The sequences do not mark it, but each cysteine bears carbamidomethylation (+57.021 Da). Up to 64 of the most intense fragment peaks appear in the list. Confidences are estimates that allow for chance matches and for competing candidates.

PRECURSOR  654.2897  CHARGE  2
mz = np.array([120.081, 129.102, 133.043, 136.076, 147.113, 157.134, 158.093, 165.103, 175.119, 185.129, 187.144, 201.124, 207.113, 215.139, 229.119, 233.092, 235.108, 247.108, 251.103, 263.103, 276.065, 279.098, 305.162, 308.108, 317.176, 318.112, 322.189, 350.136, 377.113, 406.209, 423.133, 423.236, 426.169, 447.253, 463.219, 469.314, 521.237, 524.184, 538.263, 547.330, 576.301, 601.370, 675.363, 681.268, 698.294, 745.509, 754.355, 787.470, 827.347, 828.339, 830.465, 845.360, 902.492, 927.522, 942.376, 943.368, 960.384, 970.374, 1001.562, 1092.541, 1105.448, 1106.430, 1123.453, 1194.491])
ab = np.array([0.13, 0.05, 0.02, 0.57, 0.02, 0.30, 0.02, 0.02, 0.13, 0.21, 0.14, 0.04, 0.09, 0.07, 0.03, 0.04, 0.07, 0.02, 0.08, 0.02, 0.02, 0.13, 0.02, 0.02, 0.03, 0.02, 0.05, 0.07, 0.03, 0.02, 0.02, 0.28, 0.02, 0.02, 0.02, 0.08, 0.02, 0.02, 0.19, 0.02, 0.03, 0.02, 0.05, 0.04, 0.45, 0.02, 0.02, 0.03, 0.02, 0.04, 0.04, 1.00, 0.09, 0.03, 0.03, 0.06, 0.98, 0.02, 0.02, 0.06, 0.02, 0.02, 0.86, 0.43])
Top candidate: LAYDFCDTFR [confident]
Mods: only the fixed ones
Calculated monoisotopic mass: 1306.5652 Da
Precursor error: -0.3 ppm
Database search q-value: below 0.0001
Protein match: L-2-hydroxyglutarate dehydrogenase, mitochondrial (g.32141, A0A1B6GLC0)
Residues: 113-122
Stretches of unproven order: none
Assigned peaks:
ion	m/z
y1	175.119
y2	322.189
y3	423.236
y4	538.263
y5	698.294
y6	845.360
y7	960.384
y8	1123.453
y9	1194.491
b2	185.129
b4	463.219
y1-NH3	158.093
y2-NH3	305.162
y3-NH3	406.209
y4-NH3	521.237
y5-NH3	681.268
y6-H2O	827.347
y6-NH3	828.339
y7-H2O	942.376
y7-NH3	943.368
y8-H2O	1105.448
y8-NH3	1106.430
a2	157.134
AY-CO internal	207.113
AY internal	235.108
YD-CO internal	251.103
DF internal	263.103
CD internal	276.065
YD internal	279.098
FC internal	308.108
AYD internal	350.136
CDT internal	377.113
DFC internal	423.133
YDF internal	426.169
FCDT internal	524.184
imm F	120.081
imm C(cam)	133.043
imm Y	136.076

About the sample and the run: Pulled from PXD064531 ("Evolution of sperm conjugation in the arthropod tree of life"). The digest was prepared with trypsin. The mass spectrometer used for acquisition was Orbitrap Fusion Lumos.